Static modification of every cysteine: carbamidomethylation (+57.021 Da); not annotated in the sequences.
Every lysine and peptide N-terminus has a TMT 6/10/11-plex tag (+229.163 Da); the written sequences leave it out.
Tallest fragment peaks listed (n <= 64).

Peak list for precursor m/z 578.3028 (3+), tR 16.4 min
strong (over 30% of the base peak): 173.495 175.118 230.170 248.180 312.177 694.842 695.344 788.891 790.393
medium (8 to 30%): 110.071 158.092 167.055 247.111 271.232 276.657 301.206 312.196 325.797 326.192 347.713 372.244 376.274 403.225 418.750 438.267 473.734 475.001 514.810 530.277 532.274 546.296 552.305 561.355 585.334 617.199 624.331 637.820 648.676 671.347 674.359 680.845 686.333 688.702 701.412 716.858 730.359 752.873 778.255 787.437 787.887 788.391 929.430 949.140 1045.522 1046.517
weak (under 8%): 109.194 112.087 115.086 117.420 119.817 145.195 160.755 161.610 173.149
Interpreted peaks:
112.087 → imm R-NH3
158.092 → y1-NH3
175.118 → y1
230.170 → whole tag
301.206 → b1
372.244 → b2
473.734 → b6++
530.277 → b7++
532.274 → b3
546.296 → y5
637.820 → b9++
671.347 → b4-NH3
674.359 → y6
686.333 → b10-NH3++
694.842 → b10++
695.344 → b10++ iso1
716.858 → y12++
730.359 → b11++
787.437 → y7
929.430 → b6-NH3
1045.522 → y9
1046.517 → y9 iso1
Peptide call: AACREEIQSNAVR
Confidence: confident
Modified residues: only the fixed ones | Theoretical neutral mass: 1731.8889 Da | Bonds covered: 11 of 12 | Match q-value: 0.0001 | Precursor neutral mass: 1731.887 Da | Residues whose order the peaks leave open: none

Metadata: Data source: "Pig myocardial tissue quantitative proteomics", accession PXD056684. Sample: Sus scrofa domesticus. The study asks how low cumulative doses of doxorubicin affect the myocardium of pigs with pre-existing left ventricular pressure overload from aortic banding. Sixteen pigs were split into control, doxorubicin, banding and banding plus doxorubicin groups, and the heart tissue was analysed by TMT10plex quantitative proteomics, with groups mixed within each multiplex run. Sample details: strain: Large White; material: myocardial tissue. The protease used was trypsin. Instrument used: Orbitrap Fusion. Fragmentation used: HCD.